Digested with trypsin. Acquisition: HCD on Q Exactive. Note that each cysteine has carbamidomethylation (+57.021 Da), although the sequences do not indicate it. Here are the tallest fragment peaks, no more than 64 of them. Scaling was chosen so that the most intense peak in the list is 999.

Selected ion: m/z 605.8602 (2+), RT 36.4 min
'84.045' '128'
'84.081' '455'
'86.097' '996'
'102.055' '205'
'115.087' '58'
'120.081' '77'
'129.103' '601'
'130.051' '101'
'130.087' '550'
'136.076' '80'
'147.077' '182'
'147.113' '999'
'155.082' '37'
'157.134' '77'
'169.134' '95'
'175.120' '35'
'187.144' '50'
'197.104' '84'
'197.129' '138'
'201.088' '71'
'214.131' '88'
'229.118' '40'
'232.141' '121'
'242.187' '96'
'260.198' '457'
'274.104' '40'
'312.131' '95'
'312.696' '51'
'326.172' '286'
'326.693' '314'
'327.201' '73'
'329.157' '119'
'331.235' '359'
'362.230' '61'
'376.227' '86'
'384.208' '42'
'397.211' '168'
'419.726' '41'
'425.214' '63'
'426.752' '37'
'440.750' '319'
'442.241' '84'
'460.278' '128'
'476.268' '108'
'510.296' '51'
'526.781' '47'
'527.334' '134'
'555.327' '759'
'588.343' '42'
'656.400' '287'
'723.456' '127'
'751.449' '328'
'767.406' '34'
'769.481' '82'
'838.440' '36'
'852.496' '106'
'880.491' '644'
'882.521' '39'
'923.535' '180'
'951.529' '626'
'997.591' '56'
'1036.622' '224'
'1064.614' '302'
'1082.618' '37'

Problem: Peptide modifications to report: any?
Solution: The answer is no.

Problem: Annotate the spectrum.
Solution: 147.113 y1; 260.198 y2; 331.235 y3; 460.278 y4; 656.400 y6; 769.481 y7; 997.591 y9; 214.131 b2; 329.157 b3; 442.241 b4; 555.327 b5; 326.693 b6²⁺; 751.449 b7; 376.227 b7²⁺; 880.491 b8; 440.750 b8²⁺; 951.529 b9; 476.268 b9²⁺; 1064.614 b10; 129.103 y1-H2O; 130.087 y1-NH3; 242.187 y2-H2O; 197.104 b2-NH3; 312.131 b3-NH3; 425.214 b4-NH3; 527.334 a5; 723.456 a7; 852.496 a8; 923.535 a9; 1036.622 a10; 169.134 int. PV-CO; 197.129 int. PV; 201.088 int. EA; 229.118 int. DI; 326.172 int. PVE; 397.211 int. PVEA; 510.296 int. PVEAL; 84.045 imm. E-H2O; 84.081 imm. K-NH3; 86.097 imm. L/I; 102.055 imm. E

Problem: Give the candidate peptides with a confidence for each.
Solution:
1. GRDIIPVEALK (prob. 99%)

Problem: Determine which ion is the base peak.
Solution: m/z 147.113 represents y1, namely the last residue (K), charge 1+.

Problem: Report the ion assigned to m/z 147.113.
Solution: m/z 147.113 represents y1, namely the last residue (K), charge 1+.

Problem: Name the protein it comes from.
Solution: Cyclase-like protein 1 (CYCLASE1, Q93V74, Arabidopsis thaliana), residues 213 to 223.